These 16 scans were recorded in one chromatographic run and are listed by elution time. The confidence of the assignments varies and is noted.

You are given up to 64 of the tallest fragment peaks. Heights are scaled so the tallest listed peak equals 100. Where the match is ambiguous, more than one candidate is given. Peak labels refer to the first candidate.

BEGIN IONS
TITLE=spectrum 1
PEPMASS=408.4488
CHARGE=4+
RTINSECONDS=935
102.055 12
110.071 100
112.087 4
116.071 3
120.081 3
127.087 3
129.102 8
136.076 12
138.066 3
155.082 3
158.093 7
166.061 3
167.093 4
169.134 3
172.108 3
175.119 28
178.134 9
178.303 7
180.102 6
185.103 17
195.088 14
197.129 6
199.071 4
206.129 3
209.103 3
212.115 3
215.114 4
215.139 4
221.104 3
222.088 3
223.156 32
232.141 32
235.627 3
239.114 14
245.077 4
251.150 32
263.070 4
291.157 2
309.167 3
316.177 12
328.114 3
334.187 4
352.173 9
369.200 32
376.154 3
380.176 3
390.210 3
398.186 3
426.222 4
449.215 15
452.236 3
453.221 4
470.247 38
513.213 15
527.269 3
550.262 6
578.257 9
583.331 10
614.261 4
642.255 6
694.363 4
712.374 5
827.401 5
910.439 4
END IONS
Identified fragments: 110.071 imm. H, 175.119 y1, 239.114 b3-18, 136.076 imm. Y, 102.055 imm. E, 158.093 y1-17, 112.087 imm. R-17, 390.210 y3, 172.108 a2, 398.186 b8-17(2+), 527.269 y4
Plausible peptides:
  QAGYHALAEYHQSR (confidence 60%)
Likely also present: HLM(ox)DELTHGR, charge 3, m/z 408.86; its peaks: 232.141 y2, 251.150 b2, 369.200 y3, 470.247 y4, 513.213 b4, 583.331 y5, 642.255 b5, 712.374 y6, 827.401 y7

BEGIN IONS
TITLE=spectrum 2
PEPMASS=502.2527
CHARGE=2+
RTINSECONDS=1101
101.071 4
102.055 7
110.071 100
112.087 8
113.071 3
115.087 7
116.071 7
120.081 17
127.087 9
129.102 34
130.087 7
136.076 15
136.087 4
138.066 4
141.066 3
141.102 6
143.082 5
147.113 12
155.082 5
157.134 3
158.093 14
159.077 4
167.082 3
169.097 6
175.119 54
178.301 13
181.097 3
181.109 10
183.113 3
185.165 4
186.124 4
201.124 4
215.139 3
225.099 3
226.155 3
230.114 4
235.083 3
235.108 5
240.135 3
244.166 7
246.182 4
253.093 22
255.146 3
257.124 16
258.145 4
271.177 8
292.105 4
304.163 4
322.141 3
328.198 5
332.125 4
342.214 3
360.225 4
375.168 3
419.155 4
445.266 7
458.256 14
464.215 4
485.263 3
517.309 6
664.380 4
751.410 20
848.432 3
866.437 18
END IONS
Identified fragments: 110.071 imm. H, 175.119 y1, 253.093 b2, 751.410 y7, 866.437 y8, 120.081 imm. F, 158.093 y1-17, 271.177 y2-17, 112.087 imm. R-17, 115.087 int. AA-28, 517.309 y5, 143.082 int. AA, 235.108 int. SF, 664.380 y6, 159.077 int. SA, 230.114 int. SAA, 848.432 y8-18, 235.083 b2-18, 141.066 int. SA-18, 322.141 int. SFS, 342.214 y3-17, 225.099 a2
Plausible peptides:
  HDSFSAAIR (confidence 99%)
Modifications: none; Molecular formula: C43H66N14O14; Bond coverage: 5 of 8

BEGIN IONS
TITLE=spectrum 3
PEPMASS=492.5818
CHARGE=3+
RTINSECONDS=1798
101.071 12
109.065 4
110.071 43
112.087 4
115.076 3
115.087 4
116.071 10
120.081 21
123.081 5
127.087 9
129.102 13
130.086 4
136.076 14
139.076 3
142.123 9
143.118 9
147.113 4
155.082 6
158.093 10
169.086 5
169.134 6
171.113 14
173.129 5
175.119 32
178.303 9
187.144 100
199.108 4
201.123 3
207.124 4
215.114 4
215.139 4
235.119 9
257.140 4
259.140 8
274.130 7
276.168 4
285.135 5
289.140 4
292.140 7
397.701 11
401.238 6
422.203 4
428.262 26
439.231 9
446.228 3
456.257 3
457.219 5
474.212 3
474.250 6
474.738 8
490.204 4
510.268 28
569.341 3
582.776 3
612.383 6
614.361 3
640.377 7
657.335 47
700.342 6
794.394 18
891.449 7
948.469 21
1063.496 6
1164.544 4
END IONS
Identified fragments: 187.144 a2, 657.335 y5, 110.071 imm. H, 175.119 y1, 510.268 y4, 948.469 y8, 120.081 imm. F, 794.394 y6, 136.076 imm. Y, 171.113 int. PT-28, 397.701 y6(2+), 158.093 y1-17, 127.087 int. GP-28, 235.119 int. PH, 439.231 y3, 474.738 y8(2+), 259.140 y2-17, 292.140 int. GPH, 891.449 y7, 1063.496 y9, 155.082 int. GP, 285.135 int. HF, 1164.544 y10, 215.139 b2, 112.087 imm. R-17, 257.140 int. HF-28, 422.203 y3-17, 199.108 int. PT, 207.124 int. PH-28, 276.168 y2, 582.776 y10(2+), 446.228 y7(2+)
Plausible peptides:
  TIPTDGPHFAYTR (confidence 99%)
Modifications: none; Molecular formula: C67H98N18O20; Bond coverage: 11 of 12; Organism: Scylla paramamosain
Likely also present: IRDAIAHGYFTGR, charge 3, m/z 492.93; its peaks: 456.257 b4, 569.341 b5, 640.377 b6, 700.342 y6

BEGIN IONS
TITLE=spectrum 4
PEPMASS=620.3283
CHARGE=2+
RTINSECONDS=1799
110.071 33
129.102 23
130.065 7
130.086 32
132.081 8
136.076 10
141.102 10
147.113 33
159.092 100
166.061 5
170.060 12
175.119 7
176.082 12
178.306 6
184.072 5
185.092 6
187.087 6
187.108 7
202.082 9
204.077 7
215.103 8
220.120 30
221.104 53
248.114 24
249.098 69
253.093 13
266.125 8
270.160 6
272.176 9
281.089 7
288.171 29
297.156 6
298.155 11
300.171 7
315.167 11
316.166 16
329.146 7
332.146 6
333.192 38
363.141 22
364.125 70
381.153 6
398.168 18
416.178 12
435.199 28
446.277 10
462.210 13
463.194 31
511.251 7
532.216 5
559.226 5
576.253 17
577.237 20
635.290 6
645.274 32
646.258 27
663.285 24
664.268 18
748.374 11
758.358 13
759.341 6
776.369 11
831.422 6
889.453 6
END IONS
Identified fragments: 159.092 imm. W, 364.125 b3-17, 249.098 b2-17, 333.192 y2, 110.071 imm. H, 147.113 y1, 130.086 y1-17, 463.194 b4-17, 248.114 b2-18, 663.285 b6-18, 129.102 y1-18, 363.141 b3-18, 577.237 b5-17, 664.268 b6-17, 576.253 b5-18, 316.166 y2-17, 253.093 int. HD, 462.210 b4-18, 416.178 int. DVNS, 776.369 b7-18, 315.167 int. NSI, 446.277 y3, 272.176 int. LW-28, 202.082 int. NS, 215.103 int. DV, 266.125 b2, 300.171 int. LW, 329.146 int. DVN, 187.108 int. DV-28, 332.146 b6-18(2+), 889.453 b8-18, 381.153 b3, 297.156 int. NSI-18, 184.072 int. NS-18
Plausible peptides:
  QHDVNSILWK (confidence 99%)
Modifications: none; Molecular formula: C56H86N16O16; Bond coverage: 5 of 9

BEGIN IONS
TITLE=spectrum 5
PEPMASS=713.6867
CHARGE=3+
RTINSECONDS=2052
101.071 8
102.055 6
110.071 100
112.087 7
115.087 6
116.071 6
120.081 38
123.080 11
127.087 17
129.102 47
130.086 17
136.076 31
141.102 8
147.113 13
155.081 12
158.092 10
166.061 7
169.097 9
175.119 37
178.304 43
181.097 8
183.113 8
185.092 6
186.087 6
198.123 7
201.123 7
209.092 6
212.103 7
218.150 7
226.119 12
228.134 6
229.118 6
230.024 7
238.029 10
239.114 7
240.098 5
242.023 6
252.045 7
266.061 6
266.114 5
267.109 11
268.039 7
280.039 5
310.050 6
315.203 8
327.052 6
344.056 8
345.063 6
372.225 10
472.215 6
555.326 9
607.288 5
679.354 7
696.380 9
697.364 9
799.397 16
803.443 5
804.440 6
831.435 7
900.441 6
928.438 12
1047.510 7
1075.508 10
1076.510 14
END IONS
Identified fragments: 110.071 imm. H, 129.102 y1-18, 120.081 imm. F, 130.086 y1-17, 799.397 b7, 1076.510 b9 iso1, 147.113 y1, 928.438 b8, 226.119 int. AGP, 1075.508 b9, 372.225 y4, 315.203 y3, 218.150 y2, 1047.510 a9, 201.123 y2-17, 112.087 imm. R-17, 102.055 a1, 472.215 b4, 900.441 a8, 228.134 int. VAG
Plausible peptides:
  EDARVIDEFHEANAVAGPAK (confidence 90%)
Modifications: none; Molecular formula: C92H143N27O32; Bond coverage: 8 of 19

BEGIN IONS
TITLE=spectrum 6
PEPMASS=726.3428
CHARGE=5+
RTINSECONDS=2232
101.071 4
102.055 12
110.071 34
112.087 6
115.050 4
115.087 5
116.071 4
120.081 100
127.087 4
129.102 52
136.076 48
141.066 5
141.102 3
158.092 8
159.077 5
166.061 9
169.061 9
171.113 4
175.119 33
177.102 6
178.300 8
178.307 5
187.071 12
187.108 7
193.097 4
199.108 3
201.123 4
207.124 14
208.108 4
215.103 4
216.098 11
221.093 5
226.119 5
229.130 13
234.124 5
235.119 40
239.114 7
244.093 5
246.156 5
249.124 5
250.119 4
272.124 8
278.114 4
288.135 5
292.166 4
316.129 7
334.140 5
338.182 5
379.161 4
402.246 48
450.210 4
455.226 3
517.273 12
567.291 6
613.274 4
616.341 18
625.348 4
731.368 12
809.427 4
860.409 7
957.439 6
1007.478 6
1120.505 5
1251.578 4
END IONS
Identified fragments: 120.081 imm. F, 136.076 imm. Y, 402.246 y4, 235.119 int. PH, 110.071 imm. H, 175.119 y1, 616.341 y6, 207.124 int. PH-28, 229.130 y2-17, 517.273 y5, 102.055 a1, 187.071 b2, 731.368 y7, 216.098 int. TN, 169.061 b2-18, 158.092 y1-17, 272.124 int. VDG, 239.114 int. HT, 187.108 int. DV-28, 316.129 b3-18, 860.409 y8, 1007.478 y9, 567.291 int. PTRPD, 112.087 imm. R-17, 159.077 a2, 244.093 int. GGE, 221.093 int. YG, 246.156 y2, 334.140 b3, 278.114 int. NY, 171.113 int. VA, 379.161 int. TNY, 613.274 int. PHTNY, 215.103 int. DV, 250.119 int. NY-28, 292.166 int. YK, 115.050 int. GG, 193.097 int. YG-28, 450.210 int. PHTN, 199.108 int. PT, 455.226 y12(3+)
Plausible peptides:
  EGFAPHTNYKYGGEFPTRPDNKNFEDVDGVAR (confidence 90%)
Modifications: none; Molecular formula: C161H231N45O52; Bond coverage: 11 of 31

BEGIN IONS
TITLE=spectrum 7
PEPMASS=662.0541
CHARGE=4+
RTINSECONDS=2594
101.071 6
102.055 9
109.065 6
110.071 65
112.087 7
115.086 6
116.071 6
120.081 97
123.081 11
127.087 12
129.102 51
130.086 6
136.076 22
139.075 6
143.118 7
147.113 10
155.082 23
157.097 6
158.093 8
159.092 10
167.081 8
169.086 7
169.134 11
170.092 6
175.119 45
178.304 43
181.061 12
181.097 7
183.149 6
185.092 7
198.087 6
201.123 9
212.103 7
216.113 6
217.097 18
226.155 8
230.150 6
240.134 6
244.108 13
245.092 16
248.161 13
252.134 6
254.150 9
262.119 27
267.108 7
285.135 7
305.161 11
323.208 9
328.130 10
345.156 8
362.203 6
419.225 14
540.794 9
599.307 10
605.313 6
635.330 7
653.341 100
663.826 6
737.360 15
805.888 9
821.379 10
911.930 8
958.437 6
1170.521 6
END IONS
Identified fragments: 653.341 y5, 120.081 imm. F, 110.071 imm. H, 129.102 int. GV-28, 175.119 y1, 262.119 b2, 155.082 int. PG, 245.092 b2-17, 737.360 y12(2+), 244.108 b2-18, 127.087 int. PG-28, 305.161 y2-17, 599.307 y10(2+), 254.150 int. PGV, 805.888 y13(2+), 102.055 imm. E, 158.093 y1-17, 345.156 b3-64, 167.081 int. PS-18, 185.092 int. PS, 112.087 imm. R-17, 285.135 int. HF, 267.108 int. EH, 635.330 y5-18, 663.826 y11(2+), 252.134 int. PPG, 157.097 int. GV
Plausible peptides:
  FNM(ox)PPGVM(ox)EHFETATRDPSFFR (confidence 85%)
Modifications: oxidation on M3 and oxidation on M8; Molecular formula: C118H169N31O35S2; Bond coverage: 7 of 21

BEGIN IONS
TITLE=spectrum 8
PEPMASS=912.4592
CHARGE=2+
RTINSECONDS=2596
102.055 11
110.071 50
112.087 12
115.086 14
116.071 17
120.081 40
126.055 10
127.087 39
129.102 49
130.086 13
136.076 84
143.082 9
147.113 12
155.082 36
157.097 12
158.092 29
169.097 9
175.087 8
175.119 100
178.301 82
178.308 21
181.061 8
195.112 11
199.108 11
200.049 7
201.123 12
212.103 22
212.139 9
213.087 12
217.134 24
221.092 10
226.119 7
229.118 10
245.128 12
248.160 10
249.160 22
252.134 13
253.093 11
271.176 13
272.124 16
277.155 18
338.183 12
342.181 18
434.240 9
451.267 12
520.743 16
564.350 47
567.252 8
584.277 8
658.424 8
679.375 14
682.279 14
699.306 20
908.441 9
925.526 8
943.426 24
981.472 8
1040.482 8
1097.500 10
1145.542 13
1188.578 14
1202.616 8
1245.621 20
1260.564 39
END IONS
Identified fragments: 175.119 y1, 136.076 imm. Y, 564.350 y4, 120.081 imm. F, 1260.564 b11, 158.092 y1-17, 699.306 int. PTRNDD, 1245.621 y10-17, 342.181 int. PPF, 679.375 y5, 271.176 y2-17, 1145.542 b10, 252.134 int. GPP, 112.087 imm. R-17, 451.267 y3, 221.092 b2, 908.441 y7, 434.240 y3-17, 584.277 int. PTRND
Plausible peptides:
  YGPPFPTRNDDIYLR (confidence 90%)
Modifications: none; Molecular formula: C84H122N22O24; Bond coverage: 6 of 14; Organism: Scylla paramamosain

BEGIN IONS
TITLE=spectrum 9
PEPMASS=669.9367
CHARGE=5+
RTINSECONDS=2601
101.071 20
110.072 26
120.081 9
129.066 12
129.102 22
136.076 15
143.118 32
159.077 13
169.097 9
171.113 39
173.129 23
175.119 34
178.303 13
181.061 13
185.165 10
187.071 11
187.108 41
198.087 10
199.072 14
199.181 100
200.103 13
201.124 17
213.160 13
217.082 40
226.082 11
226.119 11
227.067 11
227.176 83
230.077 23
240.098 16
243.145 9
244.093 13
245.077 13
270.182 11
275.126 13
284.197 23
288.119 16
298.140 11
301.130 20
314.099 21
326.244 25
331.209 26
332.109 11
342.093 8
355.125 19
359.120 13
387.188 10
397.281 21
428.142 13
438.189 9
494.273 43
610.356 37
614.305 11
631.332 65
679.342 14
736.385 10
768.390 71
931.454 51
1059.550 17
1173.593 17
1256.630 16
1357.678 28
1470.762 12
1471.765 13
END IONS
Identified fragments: 199.181 a2, 227.176 b2, 768.390 y6, 631.332 y5, 931.454 y7, 494.273 y4, 217.082 int. TD, 171.113 int. VA, 175.119 y1, 143.118 int. VA-28, 1357.678 y11-64, 331.209 y3, 110.072 imm. H, 326.244 b3, 230.077 int. ND, 284.197 int. LVA, 173.129 int. VT-28, 314.099 int. DES-18, 397.281 b4, 301.130 int. YH, 101.071 imm. Q, 201.124 int. VT, 1173.593 y9, 1059.550 y8, 288.119 int. TDA, 1256.630 y10-64, 136.076 imm. Y, 199.072 int. TD-18, 275.126 int. HH, 1471.765 y12-64 iso1, 213.160 int. LV, 200.103 int. AQ, 245.077 int. DE, 244.093 int. QD, 159.077 int. DA-28, 359.120 int. NDE, 1470.762 y12-64, 614.305 y5-17, 227.067 int. DE-18, 270.182 int. VAV, 187.071 int. DA, 332.109 int. DES, 185.165 int. LV-28, 387.188 int. AVTD, 243.145 int. NK, 438.189 int. YHH
Plausible peptides:
  LLVAVTDAQQDVNDESIITM(ox)NKYHHYGVR (confidence 90%)
Modifications: oxidation on M20; Molecular formula: C145H229N41O48S; Bond coverage: 11 of 28

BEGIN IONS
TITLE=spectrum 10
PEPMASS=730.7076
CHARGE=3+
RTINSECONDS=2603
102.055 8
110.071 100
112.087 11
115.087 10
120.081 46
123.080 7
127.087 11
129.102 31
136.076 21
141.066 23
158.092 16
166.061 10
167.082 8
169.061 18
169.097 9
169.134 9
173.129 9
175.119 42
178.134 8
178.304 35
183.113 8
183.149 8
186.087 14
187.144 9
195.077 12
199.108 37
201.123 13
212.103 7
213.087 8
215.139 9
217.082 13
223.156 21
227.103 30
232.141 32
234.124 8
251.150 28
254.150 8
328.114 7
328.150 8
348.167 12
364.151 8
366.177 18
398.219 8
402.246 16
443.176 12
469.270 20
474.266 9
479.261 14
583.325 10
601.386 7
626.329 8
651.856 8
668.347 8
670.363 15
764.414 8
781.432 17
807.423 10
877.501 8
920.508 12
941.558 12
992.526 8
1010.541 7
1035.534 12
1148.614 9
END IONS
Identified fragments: 110.071 imm. H, 120.081 imm. F, 175.119 y1, 232.141 y2, 469.270 y8(2+), 366.177 int. HLD, 169.061 b2-17, 158.092 a2, 670.363 y6-17, 479.261 int. LHLD, 186.087 b2, 920.508 y8-17, 443.176 int. PETD, 1035.534 y9-17, 112.087 imm. R-17, 583.325 y10(2+), 807.423 y7-17, 1148.614 y10-17, 474.266 y4, 328.150 int. PET, 102.055 imm. E, 398.219 int. FLH, 651.856 y11(2+), 364.151 int. TDF
Plausible peptides:
  ANPETDFLHLDIHGRLEGR (confidence 90%)
Modifications: none; Molecular formula: C95H148N30O30; Bond coverage: 7 of 18

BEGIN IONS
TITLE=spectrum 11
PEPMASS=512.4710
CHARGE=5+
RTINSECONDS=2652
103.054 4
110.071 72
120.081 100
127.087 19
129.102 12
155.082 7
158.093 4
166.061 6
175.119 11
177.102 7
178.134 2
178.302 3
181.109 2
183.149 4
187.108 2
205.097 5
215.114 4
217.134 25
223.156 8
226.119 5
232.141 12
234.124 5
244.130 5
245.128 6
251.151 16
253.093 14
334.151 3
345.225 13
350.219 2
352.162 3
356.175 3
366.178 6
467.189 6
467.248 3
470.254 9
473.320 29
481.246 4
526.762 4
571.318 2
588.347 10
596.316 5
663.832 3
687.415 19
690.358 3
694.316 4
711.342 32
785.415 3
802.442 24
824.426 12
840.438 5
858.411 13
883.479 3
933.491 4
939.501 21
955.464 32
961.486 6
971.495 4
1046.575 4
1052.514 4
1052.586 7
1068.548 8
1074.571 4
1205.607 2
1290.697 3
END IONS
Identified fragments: 120.081 imm. F, 110.071 imm. H, 711.342 int. PIRNDD, 473.320 y4, 217.134 int. PF-28, 802.442 y7, 939.501 y8, 687.415 y6, 127.087 int. GP-28, 251.151 int. IH, 253.093 int. HD, 345.225 y3, 232.141 y2, 175.119 y1, 588.347 y5, 470.254 y8(2+), 223.156 int. IH-28, 177.102 a2, 1052.586 y9, 155.082 int. GP, 467.189 int. HDVD, 366.178 int. DIH, 245.128 int. PF, 596.316 int. PIRND, 244.130 int. DK, 205.097 b2, 215.114 y2-17, 158.093 y1-17, 785.415 y20(3+), 352.162 int. HDV, 571.318 y5-17
Plausible peptides:
  FGPPFPIRNDDIHLHDVDKIGR (confidence 90%)
Modifications: none; Molecular formula: C116H176N34O32; Bond coverage: 10 of 21

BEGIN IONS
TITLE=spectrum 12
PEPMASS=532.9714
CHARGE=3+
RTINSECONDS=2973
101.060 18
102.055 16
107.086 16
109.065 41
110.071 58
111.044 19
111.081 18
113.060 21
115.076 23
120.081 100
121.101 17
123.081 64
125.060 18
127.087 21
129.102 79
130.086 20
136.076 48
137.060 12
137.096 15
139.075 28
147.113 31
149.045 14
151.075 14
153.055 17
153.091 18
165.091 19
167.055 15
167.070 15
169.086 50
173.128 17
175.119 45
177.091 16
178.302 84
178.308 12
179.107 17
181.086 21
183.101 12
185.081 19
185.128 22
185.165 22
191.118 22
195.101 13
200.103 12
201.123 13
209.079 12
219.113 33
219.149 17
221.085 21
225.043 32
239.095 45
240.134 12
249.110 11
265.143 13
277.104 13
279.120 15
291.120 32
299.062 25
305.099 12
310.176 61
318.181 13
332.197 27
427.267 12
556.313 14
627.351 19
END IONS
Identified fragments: 120.081 imm. F, 129.102 y1-18, 310.176 y2, 136.076 imm. Y, 147.113 y1, 130.086 y1-17, 627.351 y5, 102.055 imm. E, 556.313 y4, 427.267 b4, 200.103 b2
Plausible peptides:
  AQKVTETVLAFVYK (confidence 90%)
Modifications: none; Molecular formula: C75H121N17O21; Bond coverage: 6 of 13

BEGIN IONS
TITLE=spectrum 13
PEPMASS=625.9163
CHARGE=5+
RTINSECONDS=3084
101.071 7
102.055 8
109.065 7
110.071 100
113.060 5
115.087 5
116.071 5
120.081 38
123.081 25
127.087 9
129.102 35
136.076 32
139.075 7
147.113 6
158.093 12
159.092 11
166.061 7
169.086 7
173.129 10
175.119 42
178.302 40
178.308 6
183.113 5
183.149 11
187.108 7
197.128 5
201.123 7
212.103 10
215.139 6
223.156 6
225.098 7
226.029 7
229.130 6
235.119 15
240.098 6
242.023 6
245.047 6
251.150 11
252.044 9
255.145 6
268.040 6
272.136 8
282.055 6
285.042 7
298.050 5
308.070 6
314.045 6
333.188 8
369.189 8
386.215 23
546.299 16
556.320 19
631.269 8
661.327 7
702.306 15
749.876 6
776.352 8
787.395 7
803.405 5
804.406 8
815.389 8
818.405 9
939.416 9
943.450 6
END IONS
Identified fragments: 110.071 imm. H, 175.119 y1, 120.081 imm. F, 386.215 y3, 556.320 y5, 702.306 b6, 158.093 y1-17, 818.405 b14(2+), 369.189 y3-17, 102.055 imm. E, 631.269 b5, 272.136 b2, 815.389 b7, 101.071 imm. Q, 787.395 a7, 749.876 b13(2+), 943.450 b8
Plausible peptides:
  DRTEEAIQQGKELHIEEFESSLGLPNR (confidence 90%)
Modifications: none; Molecular formula: C133H213N39O48; Bond coverage: 10 of 26; Organism: Scylla paramamosain

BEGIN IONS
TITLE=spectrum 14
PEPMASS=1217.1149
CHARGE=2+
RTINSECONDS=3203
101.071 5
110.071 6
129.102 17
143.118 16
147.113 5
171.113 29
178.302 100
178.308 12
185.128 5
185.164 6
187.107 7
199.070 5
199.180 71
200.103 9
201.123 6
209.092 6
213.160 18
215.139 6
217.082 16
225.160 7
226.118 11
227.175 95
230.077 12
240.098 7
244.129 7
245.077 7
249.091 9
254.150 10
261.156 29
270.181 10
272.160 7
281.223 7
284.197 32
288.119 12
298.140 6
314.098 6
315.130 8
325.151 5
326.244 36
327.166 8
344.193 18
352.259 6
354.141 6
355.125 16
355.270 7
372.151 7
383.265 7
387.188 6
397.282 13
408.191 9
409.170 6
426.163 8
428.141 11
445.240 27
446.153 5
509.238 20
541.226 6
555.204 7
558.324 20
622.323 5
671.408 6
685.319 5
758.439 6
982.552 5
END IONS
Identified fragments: 227.175 b2, 199.180 a2, 326.244 b3, 284.197 int. LVA, 261.156 y2, 445.240 y4-64, 509.238 y4, 558.324 y5-64, 344.193 y3-64, 129.102 y1-18, 397.282 b4, 288.119 int. TDA, 270.181 int. VAV, 254.150 int. AVT-18, 408.191 y3, 315.130 int. DAQ, 383.265 int. LVAV, 244.129 y2-17, 372.151 int. QQD, 272.160 int. AVT, 387.188 int. AVTD, 671.408 y6-64, 758.439 y7-64, 446.153 int. NDES, 101.071 imm. Q, 147.113 y1, 622.323 y5
Plausible peptides:
  LLVAVTDAQQDVNDESIITM(ox)NK (confidence 90%)
Modifications: oxidation on M20; Molecular formula: C102H173N27O39S; Bond coverage: 8 of 21

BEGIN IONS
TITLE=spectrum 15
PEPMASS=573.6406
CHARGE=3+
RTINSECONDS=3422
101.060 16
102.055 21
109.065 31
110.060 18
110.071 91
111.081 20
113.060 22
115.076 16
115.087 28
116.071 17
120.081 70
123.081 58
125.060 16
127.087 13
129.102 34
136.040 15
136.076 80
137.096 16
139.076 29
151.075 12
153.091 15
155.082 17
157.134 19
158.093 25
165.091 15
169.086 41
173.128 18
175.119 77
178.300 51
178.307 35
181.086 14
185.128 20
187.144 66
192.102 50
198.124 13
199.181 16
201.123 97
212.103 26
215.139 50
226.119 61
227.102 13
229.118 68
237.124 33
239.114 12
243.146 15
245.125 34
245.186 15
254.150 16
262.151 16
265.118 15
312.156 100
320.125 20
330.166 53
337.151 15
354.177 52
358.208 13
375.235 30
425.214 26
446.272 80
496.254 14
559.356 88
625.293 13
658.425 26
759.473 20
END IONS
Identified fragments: 559.356 y5, 136.076 imm. Y, 446.272 y4, 175.119 y1, 354.177 int. PQQ, 245.125 y2-17, 237.124 a2, 375.235 y3, 658.425 y6, 425.214 int. PQQA, 158.093 y1-17, 102.055 imm. E, 759.473 y7, 262.151 y2, 265.118 b2, 496.254 int. PQQAA, 625.293 int. PQQAAE, 358.208 y3-17
Plausible peptides:
  YTPQQAAEATVLALSR (confidence 99%)
Modifications: none; Molecular formula: C75H123N21O25; Bond coverage: 8 of 15; Organism: Scylla paramamosain

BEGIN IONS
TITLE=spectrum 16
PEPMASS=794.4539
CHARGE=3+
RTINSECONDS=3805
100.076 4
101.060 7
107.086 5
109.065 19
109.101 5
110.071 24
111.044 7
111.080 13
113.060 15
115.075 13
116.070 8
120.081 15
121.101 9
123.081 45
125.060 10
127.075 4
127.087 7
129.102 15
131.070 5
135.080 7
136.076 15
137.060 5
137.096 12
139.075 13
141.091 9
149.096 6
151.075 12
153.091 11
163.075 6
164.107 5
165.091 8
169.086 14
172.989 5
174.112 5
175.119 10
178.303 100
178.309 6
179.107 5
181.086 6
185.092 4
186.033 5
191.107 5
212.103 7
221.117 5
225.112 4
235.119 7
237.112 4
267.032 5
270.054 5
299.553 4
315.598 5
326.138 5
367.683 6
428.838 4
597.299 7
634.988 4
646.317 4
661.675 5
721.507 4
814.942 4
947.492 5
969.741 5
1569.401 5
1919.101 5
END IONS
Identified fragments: none made
Plausible peptides: no confident match

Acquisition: Species: Scylla paramamosain. The proteins had been digested by trypsin. Instrument: Orbitrap Fusion Lumos, HCD.